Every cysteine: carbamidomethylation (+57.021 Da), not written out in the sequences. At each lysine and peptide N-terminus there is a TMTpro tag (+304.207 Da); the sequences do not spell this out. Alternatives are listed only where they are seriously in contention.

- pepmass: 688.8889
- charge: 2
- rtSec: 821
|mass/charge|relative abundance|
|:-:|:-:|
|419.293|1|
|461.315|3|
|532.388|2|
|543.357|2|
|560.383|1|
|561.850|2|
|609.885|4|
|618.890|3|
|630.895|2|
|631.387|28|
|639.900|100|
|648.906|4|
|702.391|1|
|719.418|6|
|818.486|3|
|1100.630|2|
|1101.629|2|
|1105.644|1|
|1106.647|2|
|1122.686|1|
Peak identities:
m/z 461.315: b(1)
m/z 532.388: a(2)
m/z 543.357: b(2)-NH3
m/z 560.383: b(2)
m/z 639.900: precursor-H3PO4^2+
m/z 719.418: y(7)-H3PO4
m/z 818.486: y(8)-H3PO4
Proposed peptide: RVPPPALS(+79.97)R
Match confidence: probable, 90%
PTMs: phosphorylation on S8
Elemental formula: C52[13C]7H103N16[15N]2O17P
Monoisotopic mass: 1375.7662 Da
Intensity explained: 69%
Backbone bonds with an ion: 2 of 8
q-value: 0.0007
Protein: Eukaryotic translation initiation factor 3 subunit A (EIF3A, Q14152)
Protein's organism: Homo sapiens
Precursor neutral mass: 1375.763 Da

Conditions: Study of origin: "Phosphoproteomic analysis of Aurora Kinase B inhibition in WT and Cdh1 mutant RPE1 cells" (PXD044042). The analysed material came from Homo sapiens. Experimental condition: strain: RPE1; material: cells; tmt mix: wild type and Cdh1 mutant, barasertib and untreated. Peptides were generated by digestion with trypsin. The spectra come from Orbitrap Eclipse, and fragmentation was by HCD.